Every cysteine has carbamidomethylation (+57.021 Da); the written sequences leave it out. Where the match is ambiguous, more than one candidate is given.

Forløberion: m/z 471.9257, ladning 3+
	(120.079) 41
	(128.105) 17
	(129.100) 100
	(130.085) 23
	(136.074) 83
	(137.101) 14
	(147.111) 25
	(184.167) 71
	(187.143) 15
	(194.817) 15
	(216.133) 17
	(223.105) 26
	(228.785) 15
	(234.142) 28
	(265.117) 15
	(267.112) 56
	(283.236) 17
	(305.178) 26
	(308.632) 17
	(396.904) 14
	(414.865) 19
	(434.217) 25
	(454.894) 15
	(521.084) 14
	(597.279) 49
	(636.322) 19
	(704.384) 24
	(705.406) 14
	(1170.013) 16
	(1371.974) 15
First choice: KLVFSELYEASK (0.99)
Formula: C66H104N14O20
Precursor error: +0.1 ppm
Share of listed intensity explained: 52%
Cleavages seen: 6 of 11
Neutral mass: 1412.755 Da
Order taken from the database: K1-E6
Annotation:
129.100	y1-H2O
136.074	Imm-Y
597.279	y5
120.079	Imm-F
234.142	y2
305.178	y3
147.111	y1
434.217	y4
704.384	b6
130.085	y1-NH3
216.133	y2-H2O

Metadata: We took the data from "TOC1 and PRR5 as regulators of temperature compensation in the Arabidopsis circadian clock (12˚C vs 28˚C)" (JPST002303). The sample comes from Arabidopsis thaliana. Proteolysis was carried out with trypsin. The instrument in this experiment was Orbitrap Exploris 480; ions were fragmented by HCD.